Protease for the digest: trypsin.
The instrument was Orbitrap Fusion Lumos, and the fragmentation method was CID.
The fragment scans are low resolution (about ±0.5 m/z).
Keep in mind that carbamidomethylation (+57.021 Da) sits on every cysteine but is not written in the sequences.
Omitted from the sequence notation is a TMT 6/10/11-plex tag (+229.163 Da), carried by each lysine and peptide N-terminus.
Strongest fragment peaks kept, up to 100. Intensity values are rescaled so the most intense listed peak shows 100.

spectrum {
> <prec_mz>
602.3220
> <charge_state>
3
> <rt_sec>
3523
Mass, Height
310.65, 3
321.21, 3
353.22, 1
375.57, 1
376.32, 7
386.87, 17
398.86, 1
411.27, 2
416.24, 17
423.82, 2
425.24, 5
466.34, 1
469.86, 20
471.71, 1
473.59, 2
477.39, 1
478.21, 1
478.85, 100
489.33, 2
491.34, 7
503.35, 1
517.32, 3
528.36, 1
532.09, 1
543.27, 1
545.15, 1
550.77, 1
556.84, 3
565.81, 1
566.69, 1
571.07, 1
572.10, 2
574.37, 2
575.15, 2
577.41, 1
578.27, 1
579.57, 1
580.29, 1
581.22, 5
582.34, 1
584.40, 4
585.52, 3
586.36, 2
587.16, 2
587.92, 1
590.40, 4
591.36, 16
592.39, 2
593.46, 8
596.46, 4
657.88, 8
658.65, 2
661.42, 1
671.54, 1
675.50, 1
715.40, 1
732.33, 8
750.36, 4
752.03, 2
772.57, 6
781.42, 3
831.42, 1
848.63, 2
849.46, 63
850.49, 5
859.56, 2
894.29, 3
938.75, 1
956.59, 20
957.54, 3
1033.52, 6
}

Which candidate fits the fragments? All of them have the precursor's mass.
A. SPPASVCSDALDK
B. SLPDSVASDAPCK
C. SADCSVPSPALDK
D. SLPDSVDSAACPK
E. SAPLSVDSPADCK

Candidate C: SADCSVPSPALDK. Matching the b and y ions to the spectrum gives 4 for A, 3 for B, 14 for C, 4 for D and 1 for E.

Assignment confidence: 99%
Ion assignments:
478.85,y7++
849.46,b6
956.59,y7
469.86,y7-H2O++
416.24,b6-H2O++
386.87,y5++
657.88,b11++
732.33,b5-H2O
491.34,y2
376.32,y1
772.57,y5
1033.52,b8
425.24,b6++
850.49,b6 13C
750.36,b5
957.54,y7 13C
517.32,b8++
556.84,b9-H2O++
572.10,y9++